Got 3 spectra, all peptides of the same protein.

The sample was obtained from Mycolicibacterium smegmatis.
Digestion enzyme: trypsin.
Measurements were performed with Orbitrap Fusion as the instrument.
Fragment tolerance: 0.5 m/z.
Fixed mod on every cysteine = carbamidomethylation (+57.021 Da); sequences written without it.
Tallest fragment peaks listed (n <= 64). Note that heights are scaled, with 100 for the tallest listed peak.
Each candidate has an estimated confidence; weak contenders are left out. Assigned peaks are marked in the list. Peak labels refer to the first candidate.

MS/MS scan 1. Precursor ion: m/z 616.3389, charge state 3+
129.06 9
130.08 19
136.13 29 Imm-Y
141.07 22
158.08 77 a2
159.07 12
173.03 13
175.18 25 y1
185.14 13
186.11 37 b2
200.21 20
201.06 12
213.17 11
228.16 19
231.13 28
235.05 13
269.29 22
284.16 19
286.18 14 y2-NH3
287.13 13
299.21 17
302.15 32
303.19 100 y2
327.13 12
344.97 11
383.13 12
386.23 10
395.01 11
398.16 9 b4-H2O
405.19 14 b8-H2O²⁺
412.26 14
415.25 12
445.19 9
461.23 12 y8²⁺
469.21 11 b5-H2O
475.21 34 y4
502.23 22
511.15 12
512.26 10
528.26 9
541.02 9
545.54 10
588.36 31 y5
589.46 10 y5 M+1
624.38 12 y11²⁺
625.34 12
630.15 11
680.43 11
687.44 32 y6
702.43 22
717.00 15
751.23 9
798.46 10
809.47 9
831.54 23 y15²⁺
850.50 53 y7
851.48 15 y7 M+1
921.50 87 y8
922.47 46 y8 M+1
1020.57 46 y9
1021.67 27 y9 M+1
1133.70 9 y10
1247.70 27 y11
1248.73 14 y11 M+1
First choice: NATEAINLVAYVLGDKR, probability 0.99

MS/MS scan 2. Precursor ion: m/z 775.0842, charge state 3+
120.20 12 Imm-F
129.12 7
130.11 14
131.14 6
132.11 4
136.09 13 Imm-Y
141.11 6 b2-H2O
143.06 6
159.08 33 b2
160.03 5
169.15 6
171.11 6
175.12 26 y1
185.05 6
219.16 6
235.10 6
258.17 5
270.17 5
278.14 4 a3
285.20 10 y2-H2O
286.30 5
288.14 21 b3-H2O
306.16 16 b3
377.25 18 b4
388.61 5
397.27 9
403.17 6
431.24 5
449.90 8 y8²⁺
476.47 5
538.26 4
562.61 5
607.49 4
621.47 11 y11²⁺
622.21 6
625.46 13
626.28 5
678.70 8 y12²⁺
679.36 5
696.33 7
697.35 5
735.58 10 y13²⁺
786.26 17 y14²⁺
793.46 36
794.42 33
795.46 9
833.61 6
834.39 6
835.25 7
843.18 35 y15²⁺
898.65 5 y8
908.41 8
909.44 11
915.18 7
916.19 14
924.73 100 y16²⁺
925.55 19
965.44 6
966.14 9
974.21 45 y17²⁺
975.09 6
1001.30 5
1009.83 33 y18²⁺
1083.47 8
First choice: ASFAVYNTLDEVDRLVAGVKR, probability 0.99

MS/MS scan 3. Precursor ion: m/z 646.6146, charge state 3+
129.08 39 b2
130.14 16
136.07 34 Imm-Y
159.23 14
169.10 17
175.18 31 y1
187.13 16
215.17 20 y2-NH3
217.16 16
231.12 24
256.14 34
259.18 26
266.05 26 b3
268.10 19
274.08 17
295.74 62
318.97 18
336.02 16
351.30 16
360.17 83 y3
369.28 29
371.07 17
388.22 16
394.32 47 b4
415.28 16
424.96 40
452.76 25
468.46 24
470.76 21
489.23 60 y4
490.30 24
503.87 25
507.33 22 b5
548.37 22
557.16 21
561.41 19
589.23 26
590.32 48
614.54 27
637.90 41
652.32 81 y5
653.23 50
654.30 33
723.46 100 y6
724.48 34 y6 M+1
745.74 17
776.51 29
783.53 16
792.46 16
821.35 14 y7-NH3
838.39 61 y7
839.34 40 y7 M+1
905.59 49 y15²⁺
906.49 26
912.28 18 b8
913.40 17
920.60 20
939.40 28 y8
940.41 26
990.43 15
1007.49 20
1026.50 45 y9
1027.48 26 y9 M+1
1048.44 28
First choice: GAHQLM(ox)EESTDAYEQGR, probability 0.99

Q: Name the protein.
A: Cysteine desulfurase (csd, I7FDC2).

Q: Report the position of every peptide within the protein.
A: GAHQLMEESTDAYEQGR (62-78), NATEAINLVAYVLGDKR (97-113), ASFAVYNTLDEVDRLVAGVKR (388-408).

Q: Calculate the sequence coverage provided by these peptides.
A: Residue count: 55 covered of 414 total (13%).